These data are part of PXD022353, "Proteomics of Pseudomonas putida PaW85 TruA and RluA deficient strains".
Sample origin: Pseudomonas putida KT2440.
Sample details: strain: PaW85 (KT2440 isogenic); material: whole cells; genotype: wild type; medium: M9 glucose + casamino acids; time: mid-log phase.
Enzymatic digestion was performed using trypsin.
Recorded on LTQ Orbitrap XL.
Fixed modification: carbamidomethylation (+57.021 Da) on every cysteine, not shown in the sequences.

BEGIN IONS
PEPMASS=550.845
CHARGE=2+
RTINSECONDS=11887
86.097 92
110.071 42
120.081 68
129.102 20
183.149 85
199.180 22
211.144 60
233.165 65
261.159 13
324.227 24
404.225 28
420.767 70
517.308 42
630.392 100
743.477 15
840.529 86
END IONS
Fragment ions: 404.23 = y4; 517.31 = y5; 630.39 = y6; 743.48 = y7; 840.53 = y8; 420.77 = y8(2+); 261.16 = b2; 233.17 = a2; 183.15 = internal-LP-CO; 211.14 = internal-LP; 324.23 = internal-LPI; 86.10 = imm L/I; 120.08 = imm F
Proposed sequence: FLPILLAASR
Match probability: 0.99
Chemical formula: C53H89N13O12
Monoisotopic mass: 1099.6754 Da
Share of listed intensity explained: 90%
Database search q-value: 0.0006
Observed mass: 1099.675 Da